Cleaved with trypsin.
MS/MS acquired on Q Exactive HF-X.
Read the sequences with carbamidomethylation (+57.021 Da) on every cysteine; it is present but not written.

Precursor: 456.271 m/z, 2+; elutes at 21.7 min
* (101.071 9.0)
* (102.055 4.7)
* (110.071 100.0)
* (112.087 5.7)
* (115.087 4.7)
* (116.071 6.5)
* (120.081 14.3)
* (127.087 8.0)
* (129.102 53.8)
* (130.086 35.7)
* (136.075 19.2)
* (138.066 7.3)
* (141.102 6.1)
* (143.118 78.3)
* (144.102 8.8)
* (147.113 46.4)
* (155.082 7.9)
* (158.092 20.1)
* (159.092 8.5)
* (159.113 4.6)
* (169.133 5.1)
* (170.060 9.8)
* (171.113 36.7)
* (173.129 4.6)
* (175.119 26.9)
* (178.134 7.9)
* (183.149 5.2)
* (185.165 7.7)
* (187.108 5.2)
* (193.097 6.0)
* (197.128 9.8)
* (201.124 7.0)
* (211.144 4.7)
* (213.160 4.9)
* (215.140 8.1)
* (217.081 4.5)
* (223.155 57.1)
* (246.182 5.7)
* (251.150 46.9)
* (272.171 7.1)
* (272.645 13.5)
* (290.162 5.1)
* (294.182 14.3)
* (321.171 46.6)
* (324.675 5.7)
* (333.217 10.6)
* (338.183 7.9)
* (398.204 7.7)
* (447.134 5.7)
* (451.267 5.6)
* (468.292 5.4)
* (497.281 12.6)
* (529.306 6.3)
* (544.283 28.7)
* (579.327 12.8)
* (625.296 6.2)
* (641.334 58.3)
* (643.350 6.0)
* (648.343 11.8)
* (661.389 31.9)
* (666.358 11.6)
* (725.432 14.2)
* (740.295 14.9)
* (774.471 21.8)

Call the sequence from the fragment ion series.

At charge 2+, a precursor m/z of 456.271 gives a neutral mass of 910.527 Da.

y series | from C-terminus | start H2O + H+ (19.018):
y1 147.113: +128.095 = K
y2 246.182: +99.069 = V
y3 333.217: +87.035 = S
y? 661.389: +328.172 = a stretch that the mass alone does not identify
y? 774.471: +113.082 = L/I
From the final y ion to the full peptide (MH+): 137.06 = H

From the N-terminus, the b series, with one proton (1.007) as its origin:
b2 251.150: +250.143 = perhaps H + L/I (order unknown)
b3 338.183: +87.033 = S
b4 451.267: +113.084 = L/I
b5 579.327: +128.060 = Q
b6 666.358: +87.031 = S
From the last b ion up to MH+ less water: 227.17 = perhaps K + V (order unknown)

The sequence assigned to this spectrum is HLSLQSVK, and its computed mass is 910.524 Da. These steps cannot tell L from I.

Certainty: very strong, 99%
Assigned peaks: 101.071 Imm-Q; 110.071 Imm-H; 129.102 y1-H2O+; 130.086 y1-NH3+; 147.113 y1+; 223.155 a2+; 246.182 y2+; 251.150 b2+; 290.162 b5++; 324.675 b6-H2O++; 333.217 y3+; 338.183 b3+; 451.267 b4+; 579.327 b5+; 648.343 b6-H2O+; 661.389 y6+; 666.358 b6+; 774.471 y7+